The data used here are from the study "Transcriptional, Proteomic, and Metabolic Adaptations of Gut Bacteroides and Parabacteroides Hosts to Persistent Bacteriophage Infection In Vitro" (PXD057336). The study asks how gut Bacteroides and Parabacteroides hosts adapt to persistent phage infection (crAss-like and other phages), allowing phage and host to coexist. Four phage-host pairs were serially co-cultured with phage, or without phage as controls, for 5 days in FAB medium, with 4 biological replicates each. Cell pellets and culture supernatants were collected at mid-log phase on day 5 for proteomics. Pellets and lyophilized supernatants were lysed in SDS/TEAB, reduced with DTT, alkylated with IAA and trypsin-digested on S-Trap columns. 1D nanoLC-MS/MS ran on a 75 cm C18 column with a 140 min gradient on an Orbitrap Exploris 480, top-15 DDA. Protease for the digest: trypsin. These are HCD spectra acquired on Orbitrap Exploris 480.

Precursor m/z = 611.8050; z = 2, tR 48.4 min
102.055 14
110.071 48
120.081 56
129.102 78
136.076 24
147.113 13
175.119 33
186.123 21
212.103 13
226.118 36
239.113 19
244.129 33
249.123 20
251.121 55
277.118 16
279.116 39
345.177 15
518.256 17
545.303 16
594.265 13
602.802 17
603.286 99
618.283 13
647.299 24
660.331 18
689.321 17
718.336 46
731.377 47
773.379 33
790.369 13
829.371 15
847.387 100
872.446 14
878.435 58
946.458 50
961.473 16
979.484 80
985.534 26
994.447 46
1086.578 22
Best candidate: DKTFADELQR (99%)
Elemental formula: C52H83N15O19; Calculated mass: 1221.5990 Da; Error: -2.9 ppm; Bond coverage: 5 of 9; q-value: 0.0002; Precursor neutral mass: 1221.595 Da; Residues whose order the peaks leave open: D1-K2, F4-A5, E7-Q9
Ion assignments:
y1	175.119
y4	545.303
y5	660.331
y7	878.435
y8	979.484
b2	244.129
b3	345.177
y8-H2O	961.473
b2-H2O	226.118
p-H2O 2+	602.802
imm(E)	102.055
imm(F)	120.081
Another precursor seems to contribute: MFVGTAAQEDR (2+), giving b2 279.116, y5 618.283, y6 689.321, y7 790.369, y8 847.387, y9 946.458